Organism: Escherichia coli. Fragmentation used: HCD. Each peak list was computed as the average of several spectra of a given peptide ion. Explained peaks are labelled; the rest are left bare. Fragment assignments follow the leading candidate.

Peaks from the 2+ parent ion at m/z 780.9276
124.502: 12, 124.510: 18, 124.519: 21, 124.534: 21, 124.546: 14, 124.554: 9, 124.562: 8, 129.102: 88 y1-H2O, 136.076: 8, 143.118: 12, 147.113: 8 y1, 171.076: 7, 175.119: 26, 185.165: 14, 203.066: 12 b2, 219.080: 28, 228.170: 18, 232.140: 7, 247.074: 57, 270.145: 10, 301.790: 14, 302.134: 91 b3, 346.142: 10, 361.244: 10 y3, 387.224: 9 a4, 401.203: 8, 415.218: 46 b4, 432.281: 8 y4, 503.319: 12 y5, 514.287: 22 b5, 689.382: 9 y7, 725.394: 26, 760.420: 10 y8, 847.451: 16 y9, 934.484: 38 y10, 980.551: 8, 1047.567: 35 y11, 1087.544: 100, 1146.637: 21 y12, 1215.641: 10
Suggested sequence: SDVIVISSAADAATIK - 99%
Modifications: none
Calculated monoisotopic mass: 1559.8407 Da
Explained intensity: 48%
Cleavages seen: 12 of 15
Protein: Transcriptional regulatory protein DcuR (dcuR, P0AD01)
Residues: 78-93
Stretches of unproven order: S1-D2, A10-D11, T14-I15